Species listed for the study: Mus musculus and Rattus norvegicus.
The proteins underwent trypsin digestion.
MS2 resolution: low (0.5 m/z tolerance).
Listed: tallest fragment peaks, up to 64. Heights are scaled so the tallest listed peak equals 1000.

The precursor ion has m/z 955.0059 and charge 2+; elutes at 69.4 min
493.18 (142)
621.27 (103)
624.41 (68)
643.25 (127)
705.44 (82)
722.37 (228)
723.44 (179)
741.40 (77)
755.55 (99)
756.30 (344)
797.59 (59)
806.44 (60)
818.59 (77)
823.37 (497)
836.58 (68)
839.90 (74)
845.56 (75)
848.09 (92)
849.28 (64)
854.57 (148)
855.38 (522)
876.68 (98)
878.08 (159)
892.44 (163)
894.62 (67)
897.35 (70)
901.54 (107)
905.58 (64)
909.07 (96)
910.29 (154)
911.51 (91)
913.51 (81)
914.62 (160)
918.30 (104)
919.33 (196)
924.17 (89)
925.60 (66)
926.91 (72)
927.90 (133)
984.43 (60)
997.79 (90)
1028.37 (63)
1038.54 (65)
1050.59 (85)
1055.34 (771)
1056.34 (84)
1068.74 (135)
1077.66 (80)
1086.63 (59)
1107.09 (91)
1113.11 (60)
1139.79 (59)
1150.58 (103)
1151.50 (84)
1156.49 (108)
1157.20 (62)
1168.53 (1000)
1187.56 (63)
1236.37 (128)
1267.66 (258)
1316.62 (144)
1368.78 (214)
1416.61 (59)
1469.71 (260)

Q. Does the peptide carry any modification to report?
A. No modifications to list.

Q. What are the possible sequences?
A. VGLGITTVLTMTTQSSGSR, probability 99%

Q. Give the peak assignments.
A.
- 493.18: y(5)
- 621.27: y(6)
- 624.41: b(7)-H2O
- 722.37: y(7)
- 741.40: b(8)
- 806.44: y(8)-NH3
- 823.37: y(8)
- 836.58: b(9)-H2O
- 854.57: b(9)
- 905.58: y(18)++
- 1038.54: y(10)-NH3
- 1055.34: y(10)
- 1056.34: y(10) isotope
- 1086.63: b(11)
- 1150.58: y(11)-H2O
- 1168.53: y(11)
- 1187.56: b(12)
- 1267.66: y(12)
- 1368.78: y(13)
- 1416.61: b(14)
- 1469.71: y(14)

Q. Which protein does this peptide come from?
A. Glycine receptor subunit alpha-1 (Glra1, Q64018, Mus musculus), residues 281 to 299 (shared; other genes: 4).

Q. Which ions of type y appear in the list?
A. y5, y6, y7, y8, y10, y11, y12, y13, y14 and y18.

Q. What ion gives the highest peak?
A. At m/z 1168.53 the ion is y(11), which denotes the last 11 residues (LTMTTQSSGSR), charge 1+.